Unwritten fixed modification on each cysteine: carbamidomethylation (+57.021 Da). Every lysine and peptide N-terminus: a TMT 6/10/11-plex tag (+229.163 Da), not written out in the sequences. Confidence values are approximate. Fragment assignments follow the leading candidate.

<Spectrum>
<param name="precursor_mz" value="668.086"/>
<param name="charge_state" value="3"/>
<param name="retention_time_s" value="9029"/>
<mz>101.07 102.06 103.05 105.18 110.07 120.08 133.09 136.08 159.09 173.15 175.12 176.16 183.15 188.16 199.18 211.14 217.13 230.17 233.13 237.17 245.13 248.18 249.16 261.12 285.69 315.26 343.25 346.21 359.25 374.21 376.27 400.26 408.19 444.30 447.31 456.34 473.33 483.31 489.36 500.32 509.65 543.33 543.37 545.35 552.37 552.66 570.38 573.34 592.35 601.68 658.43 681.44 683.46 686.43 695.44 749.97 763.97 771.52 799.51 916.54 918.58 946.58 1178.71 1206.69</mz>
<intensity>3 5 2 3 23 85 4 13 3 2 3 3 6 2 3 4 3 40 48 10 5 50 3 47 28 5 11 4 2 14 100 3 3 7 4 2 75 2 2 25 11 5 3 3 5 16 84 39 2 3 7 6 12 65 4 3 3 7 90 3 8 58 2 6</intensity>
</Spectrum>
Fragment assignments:
mz,ion
376.27,y1 +K
473.33,y2 +P
237.17,y2++
570.38,y3 +P
285.69,y3++
683.46,y4 +L
343.25,b1 +L
444.30,b2 +T
573.34,b3 +E
686.43,b4 +L
799.51,b5 +L
946.58,b6 +F
1206.69,b8 +PY
359.25,y1-NH3
552.37,y3-H2O
315.26,a1
545.35,a3
658.43,a4
771.52,a5
918.58,a6
1178.71,a8
183.15,int LP-CO
211.14,int LP
217.13,int FP-CO
233.13,int PY-CO
245.13,int FP
261.12,int PY
374.21,int PYI
408.19,int FPY
102.06,imm. E
120.08,imm. F
136.08,imm. Y
230.17,intact tag
Candidate: LTELLFPYILPPK
Probability: 0.99
Bonds covered: 11 of 12
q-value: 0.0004
Protein match: Sorting nexin-14 (Snx14, Q8BHY8)
Protein positions: 274-286
Protein's organism: Mus musculus
Precursor neutral mass: 2001.236 Da

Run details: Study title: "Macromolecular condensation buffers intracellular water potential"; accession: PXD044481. Species of origin: Mus musculus. Recorded for this sample: material: primary lung fibroblasts; tmt channels: control, hypoosmotic, hyperosmotic, low temperature, high temperature (duplicates) mixed in one run. Peptides were produced with trypsin as the protease. Spectra from Q Exactive, fragmentation method HCD.